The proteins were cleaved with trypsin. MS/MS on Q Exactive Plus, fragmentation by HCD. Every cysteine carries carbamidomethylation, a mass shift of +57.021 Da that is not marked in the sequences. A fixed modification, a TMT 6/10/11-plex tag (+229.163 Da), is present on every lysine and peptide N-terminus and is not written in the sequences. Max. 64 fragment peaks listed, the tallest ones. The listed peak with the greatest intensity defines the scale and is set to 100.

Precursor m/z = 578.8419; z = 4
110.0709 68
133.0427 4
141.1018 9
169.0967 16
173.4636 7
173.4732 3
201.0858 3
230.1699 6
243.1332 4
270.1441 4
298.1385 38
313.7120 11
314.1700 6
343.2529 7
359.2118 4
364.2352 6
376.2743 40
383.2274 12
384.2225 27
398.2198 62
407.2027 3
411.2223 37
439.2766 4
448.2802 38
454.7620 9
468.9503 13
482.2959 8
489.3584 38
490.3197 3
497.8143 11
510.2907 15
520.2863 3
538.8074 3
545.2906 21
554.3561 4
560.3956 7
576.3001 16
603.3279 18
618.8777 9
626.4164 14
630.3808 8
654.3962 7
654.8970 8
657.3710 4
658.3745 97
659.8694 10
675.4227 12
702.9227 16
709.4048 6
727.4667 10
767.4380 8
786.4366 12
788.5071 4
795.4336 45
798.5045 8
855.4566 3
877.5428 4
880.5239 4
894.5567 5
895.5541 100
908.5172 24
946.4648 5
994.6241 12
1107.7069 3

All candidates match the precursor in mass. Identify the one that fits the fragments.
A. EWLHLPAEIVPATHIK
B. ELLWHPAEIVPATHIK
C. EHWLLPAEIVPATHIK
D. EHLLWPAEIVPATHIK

Option: A; peptide: EWLHLPAEIVPATHIK. Matches (b and y ions) = 28 for A, 24 for B, 26 for C and 24 for D.

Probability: 99%
Assigned peaks: 376.2743 is y1, 489.3584 is y2, 626.4164 is y3, 313.7120 is y3²⁺, 727.4667 is y4, 364.2352 is y4²⁺, 798.5045 is y5, 895.5541 is y6, 448.2802 is y6²⁺, 994.6241 is y7, 497.8143 is y7²⁺, 1107.7069 is y8, 554.3561 is y8²⁺, 618.8777 is y9²⁺, 654.3962 is y10²⁺, 702.9227 is y11²⁺, 468.9503 is y11³⁺, 359.2118 is b1, 545.2906 is b2, 658.3745 is b3, 795.4336 is b4, 398.2198 is b4²⁺, 908.5172 is b5, 454.7620 is b5²⁺, 538.8074 is b7²⁺, 603.3279 is b8²⁺, 659.8694 is b9²⁺, 709.4048 is b10²⁺, 877.5428 is y6-H2O, 439.2766 is y6-H2O²⁺, 630.3808 is a3, 767.4380 is a4, 880.5239 is a5, 141.1018 is int. PA-CO, 169.0967 is int. PA, 201.0858 is int. AE, 243.1332 is int. EI, 270.1441 is int. PAT, 298.1385 is int. PAE, 314.1700 is int. AEI, 407.2027 is int. PATH, 411.2223 is int. LPAE, 510.2907 is int. PAEIV, 520.2863 is int. PATHI, 110.0709 is immonium H, 230.1699 is cleaved tag, 654.8970 is y10²⁺ isotope